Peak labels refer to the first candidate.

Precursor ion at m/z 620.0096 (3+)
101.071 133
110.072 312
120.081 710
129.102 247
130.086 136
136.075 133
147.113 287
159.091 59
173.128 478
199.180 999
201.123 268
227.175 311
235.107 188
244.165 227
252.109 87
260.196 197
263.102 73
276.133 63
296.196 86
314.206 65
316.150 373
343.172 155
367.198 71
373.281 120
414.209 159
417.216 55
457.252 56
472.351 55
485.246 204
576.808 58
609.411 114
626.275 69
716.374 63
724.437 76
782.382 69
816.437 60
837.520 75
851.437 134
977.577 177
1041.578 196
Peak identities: immonium Q 101.071 | immonium H 110.072 | immonium F 120.081 | y1-H2O 129.102 | y1-NH3 130.086 | y1 147.113 | int(LS-CO) 173.128 | a2 199.180 | int(LS) 201.123 | b2 227.175 | int(DF-CO) 235.107 | y2 260.196 | int(DF) 263.102 | int(FQ) 276.133 | b3-H2O 296.196 | b3 314.206 | int(SLD) 316.150 | y3 373.281 | y4 472.351 | y10-NH3(2+) 576.808 | y5 609.411 | y12(2+) 716.374 | y6 724.437 | y14(2+) 816.437 | y7 837.520 | y9-CH4SO 977.577 | y9 1041.578
Proposed sequence: LLSLDFQGM(+15.99)LDHVILK
Conf.: secure, 99%
Elemental formula: C85H140N20O24S; Matched intensity: 80%; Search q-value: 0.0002; Observed mass: 1857.007 Da

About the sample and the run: The analysed material came from Drosophila melanogaster. Peptides were generated by digestion with trypsin. Data were collected with HCD fragmentation on Q Exactive.